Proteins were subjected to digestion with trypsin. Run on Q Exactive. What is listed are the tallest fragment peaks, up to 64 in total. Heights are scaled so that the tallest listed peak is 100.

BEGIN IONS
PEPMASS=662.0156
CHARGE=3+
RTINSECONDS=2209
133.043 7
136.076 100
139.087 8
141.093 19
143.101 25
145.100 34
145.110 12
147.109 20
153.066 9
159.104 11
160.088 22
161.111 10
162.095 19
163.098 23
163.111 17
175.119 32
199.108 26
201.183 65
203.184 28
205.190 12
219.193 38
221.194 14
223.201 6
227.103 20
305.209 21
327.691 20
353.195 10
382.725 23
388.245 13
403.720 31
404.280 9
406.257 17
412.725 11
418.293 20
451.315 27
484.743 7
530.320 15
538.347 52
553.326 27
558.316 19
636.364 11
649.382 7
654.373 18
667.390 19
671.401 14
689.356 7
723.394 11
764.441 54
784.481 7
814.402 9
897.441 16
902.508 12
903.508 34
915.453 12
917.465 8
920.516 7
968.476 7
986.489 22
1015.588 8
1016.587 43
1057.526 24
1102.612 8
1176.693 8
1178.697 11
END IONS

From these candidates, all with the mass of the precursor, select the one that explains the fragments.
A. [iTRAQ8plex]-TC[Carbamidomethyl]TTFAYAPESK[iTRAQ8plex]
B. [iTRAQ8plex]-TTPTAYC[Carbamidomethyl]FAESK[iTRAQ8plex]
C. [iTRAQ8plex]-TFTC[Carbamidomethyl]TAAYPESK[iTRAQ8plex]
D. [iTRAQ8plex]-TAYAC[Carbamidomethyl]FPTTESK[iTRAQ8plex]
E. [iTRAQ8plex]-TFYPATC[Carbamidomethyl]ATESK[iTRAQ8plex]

C

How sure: 0.99
Peak annotations: [(451.32, "y1 +K[iTRAQ8plex]"), (538.35, "y2 +S"), (667.39, "y3 +E"), (764.44, "y4 +P"), (382.73, "y4++"), (406.26, "b1 +[iTRAQ8plex]-T"), (553.33, "b2 +F"), (654.37, "b3 +T"), (814.40, "b4 +C[Carbamidomethyl]"), (915.45, "b5 +T"), (986.49, "b6 +A"), (1057.53, "b7 +A"), (649.38, "y3-H2O"), (636.36, "b3-H2O"), (897.44, "b5-H2O"), (968.48, "b6-H2O"), (133.04, "Imm-C(cam)"), (136.08, "Imm-Y"), (305.21, "whole tag")]